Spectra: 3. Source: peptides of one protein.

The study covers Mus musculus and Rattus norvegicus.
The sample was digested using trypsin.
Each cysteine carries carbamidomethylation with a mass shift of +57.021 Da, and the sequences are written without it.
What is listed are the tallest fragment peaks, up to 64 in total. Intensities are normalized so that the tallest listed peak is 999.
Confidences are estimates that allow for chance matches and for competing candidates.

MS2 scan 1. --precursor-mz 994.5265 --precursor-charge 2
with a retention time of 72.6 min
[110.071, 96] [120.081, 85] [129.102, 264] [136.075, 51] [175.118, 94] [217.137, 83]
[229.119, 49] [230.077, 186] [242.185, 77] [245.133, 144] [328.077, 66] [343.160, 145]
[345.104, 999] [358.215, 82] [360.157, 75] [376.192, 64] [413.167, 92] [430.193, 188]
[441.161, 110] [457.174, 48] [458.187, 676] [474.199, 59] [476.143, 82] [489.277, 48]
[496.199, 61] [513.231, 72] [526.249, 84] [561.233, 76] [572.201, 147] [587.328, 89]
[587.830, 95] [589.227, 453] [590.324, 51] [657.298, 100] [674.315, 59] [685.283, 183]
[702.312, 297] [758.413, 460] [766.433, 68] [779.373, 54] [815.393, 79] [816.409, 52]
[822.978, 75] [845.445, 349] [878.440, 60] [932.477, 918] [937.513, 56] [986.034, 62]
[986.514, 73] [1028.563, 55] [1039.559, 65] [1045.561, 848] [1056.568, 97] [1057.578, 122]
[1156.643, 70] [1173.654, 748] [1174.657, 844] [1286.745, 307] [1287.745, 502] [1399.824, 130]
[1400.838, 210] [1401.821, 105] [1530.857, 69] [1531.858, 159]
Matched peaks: [(175.118, "y1"), (217.137, "int IM-CO"), (229.119, "int DI"), (230.077, "b2"), (242.185, "int IK"), (245.133, "int IM"), (328.077, "b3-NH3"), (343.160, "int NDI"), (345.104, "b3"), (358.215, "int IML"), (360.157, "int DIM"), (376.192, "y3"), (430.193, "a4"), (441.161, "b4-NH3"), (458.187, "b4"), (474.199, "int NDIM"), (489.277, "y4"), (561.233, "a5"), (572.201, "b5-NH3"), (587.328, "y11++"), (587.830, "y11++ iso1"), (589.227, "b5"), (590.324, "y5"), (674.315, "a6"), (685.283, "b6-NH3"), (702.312, "b6"), (758.413, "y7"), (815.393, "b7"), (845.445, "y8"), (932.477, "y9"), (1045.561, "y10"), (1056.568, "b9"), (1057.578, "b9 iso1"), (1173.654, "y11"), (1174.657, "y11 iso1"), (1286.745, "y12"), (1399.824, "y13"), (1400.838, "y13 iso1"), (1530.857, "y14")]
Candidate peptides:
* DNDIMLIKLSSPATLNSR [98%]

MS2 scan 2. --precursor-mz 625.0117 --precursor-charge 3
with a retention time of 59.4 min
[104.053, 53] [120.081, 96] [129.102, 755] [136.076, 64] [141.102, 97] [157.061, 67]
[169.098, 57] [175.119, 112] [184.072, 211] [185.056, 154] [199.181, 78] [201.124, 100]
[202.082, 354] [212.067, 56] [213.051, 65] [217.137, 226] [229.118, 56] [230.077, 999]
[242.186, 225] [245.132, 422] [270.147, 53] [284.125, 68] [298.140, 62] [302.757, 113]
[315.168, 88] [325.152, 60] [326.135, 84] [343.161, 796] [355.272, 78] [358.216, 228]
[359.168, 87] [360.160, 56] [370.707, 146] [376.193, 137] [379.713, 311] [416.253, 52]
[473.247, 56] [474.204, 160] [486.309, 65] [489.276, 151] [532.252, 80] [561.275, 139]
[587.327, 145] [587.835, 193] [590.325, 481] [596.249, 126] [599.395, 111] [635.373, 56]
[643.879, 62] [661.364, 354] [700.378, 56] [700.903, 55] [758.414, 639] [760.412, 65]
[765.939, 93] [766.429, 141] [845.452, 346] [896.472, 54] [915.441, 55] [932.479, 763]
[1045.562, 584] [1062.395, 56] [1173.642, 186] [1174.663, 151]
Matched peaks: [(104.053, "immonium M"), (141.102, "int PA-CO"), (169.098, "int PA"), (175.119, "y1"), (201.124, "int LS"), (202.082, "a2"), (212.067, "b2-H2O"), (213.051, "b2-NH3"), (217.137, "int IM-CO"), (229.118, "int DI"), (230.077, "b2"), (242.186, "int IK"), (245.132, "int IM"), (270.147, "int PAT"), (315.168, "a3"), (325.152, "b3-H2O"), (326.135, "b3-NH3"), (343.161, "b3"), (355.272, "int LIK"), (358.216, "int IML"), (359.168, "y3-NH3"), (360.160, "int DIM"), (370.707, "y7-H2O++"), (376.193, "y3"), (379.713, "y7++"), (416.253, "int KLSS"), (474.204, "b4"), (486.309, "int MLIK"), (489.276, "y4"), (587.327, "y11++"), (590.325, "y5"), (643.879, "y12++"), (661.364, "y6"), (700.378, "b6"), (758.414, "y7"), (765.939, "y14++"), (845.452, "y8"), (915.441, "y9-NH3"), (932.479, "y9"), (1045.562, "y10"), (1173.642, "y11")]
Candidate peptides:
* NDIMLIKLSSPATLNSR [99%]

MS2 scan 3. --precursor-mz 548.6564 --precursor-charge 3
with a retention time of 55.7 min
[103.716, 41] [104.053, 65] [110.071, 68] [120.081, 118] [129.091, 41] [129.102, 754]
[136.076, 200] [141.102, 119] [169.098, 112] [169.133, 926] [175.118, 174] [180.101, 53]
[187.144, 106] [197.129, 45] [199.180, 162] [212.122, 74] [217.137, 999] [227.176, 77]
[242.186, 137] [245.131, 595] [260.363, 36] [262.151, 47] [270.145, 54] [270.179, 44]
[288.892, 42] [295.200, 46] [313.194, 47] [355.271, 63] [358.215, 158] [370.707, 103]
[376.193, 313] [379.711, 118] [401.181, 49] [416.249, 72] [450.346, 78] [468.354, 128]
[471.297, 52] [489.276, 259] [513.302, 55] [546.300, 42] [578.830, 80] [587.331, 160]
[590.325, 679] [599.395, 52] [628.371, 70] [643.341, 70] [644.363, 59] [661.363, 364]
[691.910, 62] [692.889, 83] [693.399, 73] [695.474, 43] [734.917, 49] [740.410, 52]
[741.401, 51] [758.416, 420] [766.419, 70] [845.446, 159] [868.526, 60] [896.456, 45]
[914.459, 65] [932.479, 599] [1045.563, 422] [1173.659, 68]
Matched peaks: [(104.053, "immonium M"), (141.102, "int PA-CO"), (169.098, "int PA"), (175.118, "y1"), (199.180, "int LI-CO"), (217.137, "a2"), (227.176, "int LI"), (242.186, "int IK"), (245.131, "b2"), (262.151, "y2"), (270.145, "int PAT"), (355.271, "int LIK"), (358.215, "b3"), (370.707, "y7-H2O++"), (376.193, "y3"), (379.711, "y7++"), (416.249, "int KLSS"), (468.354, "int LIKL"), (471.297, "b4"), (489.276, "y4"), (587.331, "y11++"), (590.325, "y5"), (599.395, "b5"), (661.363, "y6"), (691.910, "b13++"), (740.410, "y7-H2O"), (758.416, "y7"), (845.446, "y8"), (868.526, "b8-H2O"), (914.459, "y9-H2O"), (932.479, "y9"), (1045.563, "y10"), (1173.659, "y11")]
Candidate peptides:
* IMLIKLSSPATLNSR [99%]

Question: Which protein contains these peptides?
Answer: Trypsin (P00761, Sus scrofa).

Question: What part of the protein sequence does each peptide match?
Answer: DNDIMLIKLSSPATLNSR (90-107), NDIMLIKLSSPATLNSR (91-107), IMLIKLSSPATLNSR (93-107).

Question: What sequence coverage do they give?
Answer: 8% (18 of 231 residues).